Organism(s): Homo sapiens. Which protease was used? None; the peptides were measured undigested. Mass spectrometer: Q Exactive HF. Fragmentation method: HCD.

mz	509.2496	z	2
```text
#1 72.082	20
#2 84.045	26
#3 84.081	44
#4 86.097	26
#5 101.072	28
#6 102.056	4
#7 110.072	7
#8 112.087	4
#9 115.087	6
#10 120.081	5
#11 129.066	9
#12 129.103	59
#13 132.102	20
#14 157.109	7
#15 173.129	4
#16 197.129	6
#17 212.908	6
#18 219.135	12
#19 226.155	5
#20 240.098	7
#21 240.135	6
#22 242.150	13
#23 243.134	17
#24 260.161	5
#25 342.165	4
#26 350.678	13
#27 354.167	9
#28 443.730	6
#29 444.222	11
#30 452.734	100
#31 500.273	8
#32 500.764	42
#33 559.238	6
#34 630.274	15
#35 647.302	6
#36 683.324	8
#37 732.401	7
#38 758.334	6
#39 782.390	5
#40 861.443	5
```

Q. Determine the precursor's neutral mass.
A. Computed: 1016.485 Da. Method: (m/z − 1.00728) × 2.

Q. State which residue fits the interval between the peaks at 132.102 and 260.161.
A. Gap of 128.059 observed, consistent with residue mass 128.059 for glutamine (Q).

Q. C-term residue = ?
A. Leucine or isoleucine (L/I).

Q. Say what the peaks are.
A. Imm-E-18 = 84.05, Imm-K-17 = 84.08, Imm-L/I = 86.10, Imm-Q = 101.07, Imm-E = 102.06, y1 = 132.10, b2-18 = 240.14, y2-18 = 242.15, y2-17 = 243.13, y2 = 260.16, b5 = 559.24, b6 = 630.27, b7 = 758.33

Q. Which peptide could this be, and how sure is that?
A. KEDEGAQQL
ID confidence: almost certain, 99%
Also possible: nothing close

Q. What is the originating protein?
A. Kinesin-like protein KIF7 (KIF7, Q2M1P5), residues 481 to 489.

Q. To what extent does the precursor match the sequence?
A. The calculated m/z comes out at 509.2460, for an error of +7.1 ppm.

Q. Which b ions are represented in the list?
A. b5, b6 and b7.

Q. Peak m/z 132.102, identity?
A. m/z 132.102, ion y1, the last residue (L), charge 1+.